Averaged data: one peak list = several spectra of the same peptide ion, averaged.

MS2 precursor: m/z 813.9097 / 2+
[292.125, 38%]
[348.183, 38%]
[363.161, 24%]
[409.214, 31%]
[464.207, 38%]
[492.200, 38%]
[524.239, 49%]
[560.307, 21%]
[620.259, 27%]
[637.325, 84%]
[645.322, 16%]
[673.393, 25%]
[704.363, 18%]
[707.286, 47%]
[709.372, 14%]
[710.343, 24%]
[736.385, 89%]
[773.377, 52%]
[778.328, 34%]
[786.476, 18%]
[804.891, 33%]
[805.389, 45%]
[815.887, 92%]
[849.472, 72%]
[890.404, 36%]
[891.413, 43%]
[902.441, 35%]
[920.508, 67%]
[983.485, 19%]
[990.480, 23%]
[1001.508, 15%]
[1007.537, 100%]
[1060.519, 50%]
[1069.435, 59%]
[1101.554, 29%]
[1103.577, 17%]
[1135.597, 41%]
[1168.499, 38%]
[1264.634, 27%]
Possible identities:
1. GYAAEQSALVIDAYR, 0.99
Formula: C72H111N19O24
Calculated monoisotopic mass: 1625.8049 Da
Explained intensity: 61%
Residues the ladder does not order: G1-A3, A13-R15
Assignments:
[292.125, 38%] (b3+)
[348.183, 38%] (none)
[363.161, 24%] (b4+)
[409.214, 31%] (y3+)
[464.207, 38%] (a5+)
[492.200, 38%] (b5+)
[524.239, 49%] (y4+)
[560.307, 21%] (none)
[620.259, 27%] (b6+)
[637.325, 84%] (y5+)
[645.322, 16%] (none)
[673.393, 25%] (none)
[704.363, 18%] (none)
[707.286, 47%] (b7+)
[709.372, 14%] (none)
[710.343, 24%] (none)
[736.385, 89%] (y6+)
[773.377, 52%] (none)
[778.328, 34%] (b8+)
[786.476, 18%] (none)
[804.891, 33%] (p-H2O++)
[805.389, 45%] (p-NH3++)
[815.887, 92%] (none)
[849.472, 72%] (y7+)
[890.404, 36%] (none)
[891.413, 43%] (b9+)
[902.441, 35%] (none)
[920.508, 67%] (y8+)
[983.485, 19%] (none)
[990.480, 23%] (b10+)
[1001.508, 15%] (none)
[1007.537, 100%] (y9+)
[1060.519, 50%] (none)
[1069.435, 59%] (none)
[1101.554, 29%] (none)
[1103.577, 17%] (none)
[1135.597, 41%] (y10+)
[1168.499, 38%] (none)
[1264.634, 27%] (y11+)

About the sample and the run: In terms of species, the sample is from Zea mays. The experiment used CID for fragmentation.